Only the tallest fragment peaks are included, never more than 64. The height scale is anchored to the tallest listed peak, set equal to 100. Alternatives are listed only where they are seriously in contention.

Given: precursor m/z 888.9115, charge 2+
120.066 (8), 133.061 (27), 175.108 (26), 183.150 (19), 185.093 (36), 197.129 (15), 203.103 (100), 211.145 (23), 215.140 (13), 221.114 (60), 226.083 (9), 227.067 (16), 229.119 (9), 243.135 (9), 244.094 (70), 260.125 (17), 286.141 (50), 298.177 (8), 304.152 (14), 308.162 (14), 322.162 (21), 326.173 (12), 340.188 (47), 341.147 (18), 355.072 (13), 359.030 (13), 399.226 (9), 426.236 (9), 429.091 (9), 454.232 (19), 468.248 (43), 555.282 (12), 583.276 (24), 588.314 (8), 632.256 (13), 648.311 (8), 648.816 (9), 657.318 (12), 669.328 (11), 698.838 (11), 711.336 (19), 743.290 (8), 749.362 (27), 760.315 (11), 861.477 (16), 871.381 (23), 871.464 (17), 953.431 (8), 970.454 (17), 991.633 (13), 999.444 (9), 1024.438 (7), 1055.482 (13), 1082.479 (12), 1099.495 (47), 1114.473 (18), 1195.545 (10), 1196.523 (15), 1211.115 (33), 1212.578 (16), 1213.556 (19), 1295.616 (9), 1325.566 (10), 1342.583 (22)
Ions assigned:
120.066	y1 +T
221.114	y2 +T
322.162	y3 +T
244.094	b2 +DQ
341.147	b3 +P
454.232	b4 +L
583.276	b5 +E
711.336	b6 +Q
999.444	b9 +SNS
1114.473	b10 +D
1342.583	b12 +VE
203.103	y2-H2O
304.152	y3-H2O
226.083	b2-H2O
227.067	b2-NH3
1196.523	b11-NH3
1325.566	b12-NH3
426.236	a4
555.282	a5
340.188	internal-PLE
468.248	internal-QPLE
669.328	internal-PLEQSN
ID: DQPLEQSNSDVEITTT, probability 99%
Chemical formula: C72H117N19O33 | Monoisotopic mass: 1775.8061 Da | Precursor error: +1.3 ppm | From protein: Histone-lysine N-methyltransferase SETD5 (SETD5, Q9C0A6) | Position in protein: 533-548 | Taxon: Homo sapiens | Measured neutral mass: 1775.808 Da | Termini: one end was not made by the enzyme

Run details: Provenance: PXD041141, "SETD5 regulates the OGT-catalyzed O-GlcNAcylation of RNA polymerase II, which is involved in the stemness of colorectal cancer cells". The biological source of the sample is Homo sapiens. Protease for the digest: trypsin. Setup: Orbitrap Fusion Lumos, HCD.